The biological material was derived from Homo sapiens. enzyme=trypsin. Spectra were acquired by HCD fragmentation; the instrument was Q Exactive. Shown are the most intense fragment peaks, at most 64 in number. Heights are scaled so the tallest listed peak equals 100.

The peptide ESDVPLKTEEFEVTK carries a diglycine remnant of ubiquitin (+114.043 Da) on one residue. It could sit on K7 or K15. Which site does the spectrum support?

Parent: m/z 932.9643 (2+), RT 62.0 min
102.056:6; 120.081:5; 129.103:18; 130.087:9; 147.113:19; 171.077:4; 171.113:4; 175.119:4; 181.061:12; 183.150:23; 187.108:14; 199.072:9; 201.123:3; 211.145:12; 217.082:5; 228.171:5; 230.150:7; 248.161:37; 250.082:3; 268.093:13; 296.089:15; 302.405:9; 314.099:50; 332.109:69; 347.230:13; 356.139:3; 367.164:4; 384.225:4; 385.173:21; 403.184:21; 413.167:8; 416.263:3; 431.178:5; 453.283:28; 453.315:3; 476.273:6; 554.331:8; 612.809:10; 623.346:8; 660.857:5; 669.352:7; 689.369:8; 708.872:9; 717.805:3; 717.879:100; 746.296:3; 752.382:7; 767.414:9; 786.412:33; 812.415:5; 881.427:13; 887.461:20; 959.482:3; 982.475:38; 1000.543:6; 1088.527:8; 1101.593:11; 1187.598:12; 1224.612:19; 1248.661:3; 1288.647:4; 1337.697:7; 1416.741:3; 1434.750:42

For y1 at 147.113, y2 at 248.161 and y3 at 347.230, K7 gives a match and placement on K15 gives none. Position of the modification: K7. Written out: ESDVPLK[+114.0429]TEEFEVTK.

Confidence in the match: 99%
Fragment ions:
a1: 102.056
F immonium: 120.081
y1-H2O: 129.103
y1-NH3: 130.087
y1: 147.113
int(PL-CO): 183.150
b2-H2O: 199.072
int(VT): 201.123
int(PL): 211.145
b2: 217.082
y2-H2O: 230.150
y2: 248.161
b3-H2O: 314.099
b3: 332.109
y3: 347.230
a4: 403.184
b4-H2O: 413.167
b4: 431.178
int(PLK[+114.0429]): 453.283
y4: 476.273
int(PLK[+114.0429]T): 554.331
y9++: 612.809
y5: 623.346
y10++: 669.352
y11-H2O++: 708.872
y11++: 717.879
y6: 752.382
y12++: 767.414
int(PLK[+114.0429]TEE): 812.415
y7: 881.427
y8: 982.475
y9: 1224.612
y10: 1337.697
y11-H2O: 1416.741
y11: 1434.750